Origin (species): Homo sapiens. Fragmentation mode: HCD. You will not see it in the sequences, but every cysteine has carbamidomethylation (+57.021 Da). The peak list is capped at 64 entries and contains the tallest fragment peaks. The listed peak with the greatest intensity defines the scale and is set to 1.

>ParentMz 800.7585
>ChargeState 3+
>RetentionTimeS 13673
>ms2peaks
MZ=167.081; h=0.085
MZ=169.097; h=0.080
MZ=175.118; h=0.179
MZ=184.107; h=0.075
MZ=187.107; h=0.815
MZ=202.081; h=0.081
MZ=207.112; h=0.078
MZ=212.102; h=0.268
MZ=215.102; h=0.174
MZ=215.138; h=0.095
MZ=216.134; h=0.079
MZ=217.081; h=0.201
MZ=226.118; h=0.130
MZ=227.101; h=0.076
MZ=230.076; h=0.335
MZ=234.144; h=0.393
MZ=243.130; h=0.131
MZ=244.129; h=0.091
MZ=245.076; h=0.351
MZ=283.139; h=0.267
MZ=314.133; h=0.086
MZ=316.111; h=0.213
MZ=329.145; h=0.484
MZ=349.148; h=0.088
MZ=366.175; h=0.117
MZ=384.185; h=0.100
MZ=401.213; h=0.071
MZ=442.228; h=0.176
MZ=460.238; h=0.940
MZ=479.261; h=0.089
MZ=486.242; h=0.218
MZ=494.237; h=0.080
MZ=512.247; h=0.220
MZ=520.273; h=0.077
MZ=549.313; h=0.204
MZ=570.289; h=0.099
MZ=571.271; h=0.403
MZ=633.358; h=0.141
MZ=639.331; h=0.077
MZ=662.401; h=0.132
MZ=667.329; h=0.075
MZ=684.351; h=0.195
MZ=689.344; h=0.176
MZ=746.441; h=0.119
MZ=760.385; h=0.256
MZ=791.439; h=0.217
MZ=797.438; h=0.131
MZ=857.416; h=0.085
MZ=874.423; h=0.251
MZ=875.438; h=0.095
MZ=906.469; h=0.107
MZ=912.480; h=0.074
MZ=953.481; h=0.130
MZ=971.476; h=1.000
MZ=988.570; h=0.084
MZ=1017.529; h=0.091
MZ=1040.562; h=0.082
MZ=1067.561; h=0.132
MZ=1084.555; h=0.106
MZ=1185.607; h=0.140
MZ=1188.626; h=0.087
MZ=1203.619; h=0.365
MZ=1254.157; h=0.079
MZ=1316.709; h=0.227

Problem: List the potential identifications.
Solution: NDVLELLDKYLIPNATQPESK (confidence 0.99)

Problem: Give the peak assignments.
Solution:
971.476,y(9)
460.238,y(4)
187.107,int. DV-CO
329.145,b(3)
571.271,b(5)
234.144,y(2)
1203.619,b(10)
230.076,b(2)
212.102,int. PN
283.139,int. PNA
760.385,y(7)
874.423,y(8)
1316.709,b(11)
512.247,int. PNATQ
486.242,y(9)(2+)
217.081,int. ES
684.351,b(6)
689.344,y(6)
442.228,b(4)
215.102,int. DV
1185.607,b(10)-H2O
797.438,b(7)
226.118,int. QP
1084.555,y(10)
384.185,int. PNAT
570.289,y(5)-H2O
244.129,int. DK
314.133,int. PES
1040.562,b(9)
202.081,a(2)
216.134,y(2)-H2O
520.273,int. LDKY
227.101,int. PE
184.107,int. PN-CO
667.329,b(6)-NH3

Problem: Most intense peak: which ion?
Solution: Ion: y(9). m/z: 971.476. Corresponds to the last 9 residues (PNATQPESK), charge 1+.